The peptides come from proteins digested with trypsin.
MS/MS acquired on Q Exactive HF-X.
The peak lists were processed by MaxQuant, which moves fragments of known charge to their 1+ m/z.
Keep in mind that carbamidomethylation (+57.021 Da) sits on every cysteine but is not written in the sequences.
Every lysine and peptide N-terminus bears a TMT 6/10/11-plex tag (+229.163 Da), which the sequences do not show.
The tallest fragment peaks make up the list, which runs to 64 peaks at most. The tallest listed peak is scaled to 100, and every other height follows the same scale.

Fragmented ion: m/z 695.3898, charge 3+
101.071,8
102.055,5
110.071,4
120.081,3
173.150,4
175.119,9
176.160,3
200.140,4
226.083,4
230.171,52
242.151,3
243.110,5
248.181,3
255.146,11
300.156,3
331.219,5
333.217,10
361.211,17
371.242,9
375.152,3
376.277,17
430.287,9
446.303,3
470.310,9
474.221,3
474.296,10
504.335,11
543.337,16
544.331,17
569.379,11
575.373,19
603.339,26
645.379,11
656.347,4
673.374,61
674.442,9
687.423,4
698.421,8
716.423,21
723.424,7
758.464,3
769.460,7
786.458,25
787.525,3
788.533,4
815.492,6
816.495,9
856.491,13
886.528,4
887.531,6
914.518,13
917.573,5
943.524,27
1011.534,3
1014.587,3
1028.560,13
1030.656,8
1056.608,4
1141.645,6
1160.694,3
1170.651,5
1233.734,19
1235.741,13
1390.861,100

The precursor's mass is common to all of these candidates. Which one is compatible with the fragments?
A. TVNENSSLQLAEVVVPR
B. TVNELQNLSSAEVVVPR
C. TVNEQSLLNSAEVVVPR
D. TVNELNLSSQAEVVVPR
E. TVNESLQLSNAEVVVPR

B

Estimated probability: 99%
What each peak is:
101.071  imm. Q
102.055  imm. E
175.119  y1+
230.171  intact tag
255.146  y2-NH3+
300.156  int. AEV
331.219  b1+
371.242  y3+
375.152  int. SSAE
430.287  b2+
470.310  y4+
544.331  b3+
569.379  y5+
645.379  a4+
656.347  b4-NH3+
673.374  b4+
698.421  y6+
758.464  a5+
769.460  y7+
786.458  b5+
856.491  y8+
886.528  a6+
914.518  b6+
943.524  y9+
1011.534  b7-NH3+
1028.560  b7+
1056.608  y10+
1141.645  b8+
1170.651  y11+